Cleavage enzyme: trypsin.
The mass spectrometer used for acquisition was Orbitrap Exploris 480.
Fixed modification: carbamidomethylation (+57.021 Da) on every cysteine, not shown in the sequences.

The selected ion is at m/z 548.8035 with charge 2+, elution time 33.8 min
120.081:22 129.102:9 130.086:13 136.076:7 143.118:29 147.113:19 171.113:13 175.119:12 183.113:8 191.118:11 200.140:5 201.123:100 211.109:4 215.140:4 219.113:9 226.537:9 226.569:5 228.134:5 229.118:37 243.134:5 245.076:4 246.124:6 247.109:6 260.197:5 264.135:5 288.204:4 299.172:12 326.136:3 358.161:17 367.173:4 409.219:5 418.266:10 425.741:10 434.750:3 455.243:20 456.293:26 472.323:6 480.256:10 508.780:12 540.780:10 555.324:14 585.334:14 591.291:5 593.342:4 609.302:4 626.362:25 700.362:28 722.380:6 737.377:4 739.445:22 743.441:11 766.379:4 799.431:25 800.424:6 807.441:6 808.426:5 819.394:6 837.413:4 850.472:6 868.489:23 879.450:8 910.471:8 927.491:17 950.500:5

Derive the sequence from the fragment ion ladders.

The 2+ precursor at m/z 548.8035 corresponds to a neutral mass of 1095.592 Da.

For the y series, read from the C-terminus and start from water plus a proton (19.018):
y1 147.113: +128.095 = K
y2 260.197: +113.084 = L/I
y4 418.266: +158.069 = a gap that could be A + S, or G + T
y5 555.324: +137.058 = H
y6 626.362: +71.038 = A
y7 739.445: +113.083 = L/I
y8 868.489: +129.044 = E
What is left from the last y ion to MH+: 228.11 = a gap that could be D + L/I, or E + V, or M + P

The b ladder begins at 1.007 (a proton) and is read from the N-terminus:
b2 229.118: +228.111 = a gap that could be D + L/I, or E + V, or M + P
b3 358.161: +129.043 = E
b 766.379: +408.218 = an unresolved gap
b 837.413: +71.034 = A
b 950.500: +113.087 = L/I
Step from the final b ion to the whole peptide (MH+ - H2O): 128.09 = K

b 766.379 plus y 418.266 differs from the neutral mass plus two protons by 87.04 = S

That gives [gap 228.111]ELAHSALK; these steps do not settle the rest. Any L could be I.

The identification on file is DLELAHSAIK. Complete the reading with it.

- DL: calculated 228.111, observed 228.111
Calculated mass 1095.592 Da; observed 1095.592 Da.

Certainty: 99%
Peak assignments:
y1 +K 147.113
y2 +I 260.197
y4 +SA 418.266
y5 +H 555.324
y6 +A 626.362
y7 +L 739.445
y8 +E 868.489
y8++ 434.750
b2 +DL 229.118
b3 +E 358.161
b7 766.379
b8 +A 837.413
b9 +I 950.500
y1-H2O 129.102
y1-NH3 130.086
y8-H2O 850.472
y8-H2O++ 425.741
b2-H2O 211.109
b8-H2O 819.394
a2 201.123
LE-CO internal 215.140
LE internal 243.134
AHSA internal 367.173
LAHS internal 409.219